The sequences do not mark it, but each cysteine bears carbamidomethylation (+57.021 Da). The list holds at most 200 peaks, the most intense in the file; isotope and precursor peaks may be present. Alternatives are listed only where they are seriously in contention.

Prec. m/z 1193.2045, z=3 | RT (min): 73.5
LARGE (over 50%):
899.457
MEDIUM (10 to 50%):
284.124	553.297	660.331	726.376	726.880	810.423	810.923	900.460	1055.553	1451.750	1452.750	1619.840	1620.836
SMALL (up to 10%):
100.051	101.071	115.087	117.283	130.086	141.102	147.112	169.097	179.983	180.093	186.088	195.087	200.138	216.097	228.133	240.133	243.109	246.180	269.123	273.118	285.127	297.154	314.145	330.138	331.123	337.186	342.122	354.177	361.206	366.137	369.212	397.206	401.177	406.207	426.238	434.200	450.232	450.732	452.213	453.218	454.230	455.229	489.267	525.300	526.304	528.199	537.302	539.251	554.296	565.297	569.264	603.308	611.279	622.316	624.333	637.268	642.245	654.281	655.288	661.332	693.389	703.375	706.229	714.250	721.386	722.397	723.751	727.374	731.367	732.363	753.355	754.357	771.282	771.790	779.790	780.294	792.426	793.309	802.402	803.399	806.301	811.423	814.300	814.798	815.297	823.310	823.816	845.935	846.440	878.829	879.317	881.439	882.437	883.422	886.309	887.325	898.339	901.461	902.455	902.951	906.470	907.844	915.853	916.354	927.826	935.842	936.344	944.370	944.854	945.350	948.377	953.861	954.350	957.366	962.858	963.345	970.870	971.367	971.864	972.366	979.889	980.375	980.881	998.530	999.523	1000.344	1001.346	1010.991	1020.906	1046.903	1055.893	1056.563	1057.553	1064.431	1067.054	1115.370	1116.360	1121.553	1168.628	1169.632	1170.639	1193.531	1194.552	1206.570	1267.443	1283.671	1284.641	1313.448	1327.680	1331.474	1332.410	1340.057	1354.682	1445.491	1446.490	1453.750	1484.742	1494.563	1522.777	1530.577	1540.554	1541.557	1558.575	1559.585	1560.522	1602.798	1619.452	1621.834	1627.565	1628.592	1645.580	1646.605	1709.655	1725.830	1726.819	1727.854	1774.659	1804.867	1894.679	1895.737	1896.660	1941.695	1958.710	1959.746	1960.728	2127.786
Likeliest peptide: GHM(ox)WNEDNDSENLSQGGAPAPADLGVPAAGNQDVK
Conf.: high, 99%
Modifications: oxidation on M3; Calculated monoisotopic mass: 3576.5812 Da; Mass error: +2.9 ppm; Neutral mass: 3576.592 Da; Order taken from the database: G1-H2, S10-E11
Fragment annotation: y1 +K (147.112); y2 +V (246.180); y3 +D (361.206); y4 +Q (489.267); y5 +N (603.308); y6 +G (660.331); y7 +A (731.367); y8 +A (802.402); y9 +P (899.457); y9++ (450.232); y10 +V (998.530); y11 +G (1055.553); y12 +L (1168.628); y13 +D (1283.671); y14 +A (1354.682); y15 +P (1451.750); y15++ (726.376); y16 +A (1522.777); y17 +P (1619.840); y17++ (810.423); y18++ +A (845.935); y23++ (1067.054); b2 +GH (195.087); b3 +M(ox) (342.122); b4 +W (528.199); b5 +N (642.245); b6 +E (771.282); b7 +D (886.309); b8 +N (1000.344); b9 +D (1115.370); b11 +SE (1331.474); b12 +N (1445.491); b13 +L (1558.575); b13++ (779.790); b14++ +S (823.310); b15++ +Q (887.325); b16++ +G (915.853); b17++ +G (944.370); b18++ +A (979.889); b26++ (1340.057); y1-NH3 (130.086); y9-H2O (881.439); y9-NH3 (882.437); y17-NH3 (1602.798); b11-H2O (1313.448); b12-H2O++ (714.250); b13-H2O (1540.554); b14-NH3 (1628.592); b14-H2O++ (814.300); b15-NH3++ (878.829); b17-NH3++ (935.842); b18-NH3 (1941.695); b18-H2O++ (970.870); b18-NH3++ (971.367); a8 (972.366); a13 (1530.577); internal-AP-CO (141.102); internal-AP (169.097); internal-QG (186.088); internal-NL-CO (200.138); internal-SQ (216.097); internal-NL (228.133); internal-APA (240.133); internal-NQ (243.109); internal-SQG (273.118); internal-PAD (284.124); internal-GAPA (297.154); internal-QGGA (314.145); internal-SQGG (330.138); internal-SEN (331.123); internal-APAP (337.186); internal-PADL (397.206); internal-PAPAD (452.213); internal-PADLG (454.230); internal-PADLGV (553.297); internal-PAPADL (565.297); Imm-Q (101.071); internal-PAD 13C (285.127); y9++ 13C (450.732); internal-PAPAD 13C (453.218); internal-PADLG 13C (455.229); internal-PADLGV 13C (554.296); y6 13C (661.332); y15++ 13C (726.880); b13++ 13C (780.294); y8 13C (803.399); y17++ 13C (810.923); y17++ 13C2 (811.423); b14-H2O++ 13C (814.798); b14-H2O++ 13C2 (815.297); b14++ 13C (823.816); y18++ 13C (846.440); y9 13C (900.460); y9 13C2 (901.461); b16++ 13C (916.354); b17-NH3++ 13C (936.344); b18-NH3++ 13C (971.864); b8 13C (1001.346); y11 13C (1056.563); y12 13C (1169.632); y12 13C2 (1170.639); b12 13C (1446.490); y15 13C (1452.750); y15 13C2 (1453.750); b13-H2O 13C (1541.557); b13 13C (1559.585); y17 13C (1620.836); y17 13C2 (1621.834)

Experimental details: Sample source (organism): Marchantia polymorpha. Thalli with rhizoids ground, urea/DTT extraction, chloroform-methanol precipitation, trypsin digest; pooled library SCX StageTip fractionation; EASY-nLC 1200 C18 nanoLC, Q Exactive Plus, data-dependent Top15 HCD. Sample details: run type: fraction series; material: thallus with rhizoids; pooled conditions: Tak-1, Tak-2, Mpfer-1, Mpmri-1; extract: strong cation exchange fractionation; fraction: SCX fraction 5. Cleavage enzyme: trypsin. Instrument: Q Exactive Plus; fragmentation: HCD.